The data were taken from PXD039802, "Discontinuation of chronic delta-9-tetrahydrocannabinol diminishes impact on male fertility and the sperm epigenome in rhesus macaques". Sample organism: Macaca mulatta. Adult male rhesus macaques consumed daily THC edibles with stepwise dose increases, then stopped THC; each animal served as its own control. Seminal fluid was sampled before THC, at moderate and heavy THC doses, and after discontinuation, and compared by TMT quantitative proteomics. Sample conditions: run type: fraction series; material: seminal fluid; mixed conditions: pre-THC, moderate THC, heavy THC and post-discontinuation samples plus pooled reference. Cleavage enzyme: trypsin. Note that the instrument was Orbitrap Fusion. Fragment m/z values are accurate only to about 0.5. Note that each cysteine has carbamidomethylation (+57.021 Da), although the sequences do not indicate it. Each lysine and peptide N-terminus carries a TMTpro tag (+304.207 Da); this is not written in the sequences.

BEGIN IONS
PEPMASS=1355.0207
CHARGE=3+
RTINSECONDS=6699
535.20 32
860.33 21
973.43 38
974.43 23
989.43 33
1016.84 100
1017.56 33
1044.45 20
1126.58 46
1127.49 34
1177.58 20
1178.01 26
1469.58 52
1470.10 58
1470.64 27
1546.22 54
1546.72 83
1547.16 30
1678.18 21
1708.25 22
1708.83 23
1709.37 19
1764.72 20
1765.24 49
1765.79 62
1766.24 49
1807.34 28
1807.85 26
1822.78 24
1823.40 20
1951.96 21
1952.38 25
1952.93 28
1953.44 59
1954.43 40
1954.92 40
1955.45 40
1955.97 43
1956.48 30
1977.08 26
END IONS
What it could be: {"DDNPNLPPLVRPEVDVMCTAFHDNEATFLK": 0.90}
Modified residues: only the fixed ones; Formula: C167[13C]14H282N42[15N]4O55S2
Matched peaks: [(1126.58, "y7"), (1044.45, "y15++"), (1546.22, "y24++"), (1708.25, "y27++"), (1765.24, "y28++"), (1822.78, "y29++"), (535.20, "b2"), (860.33, "b5"), (973.43, "b6"), (1469.58, "b23++"), (1807.34, "b29++"), (974.43, "b6 13C"), (1127.49, "y7 13C")]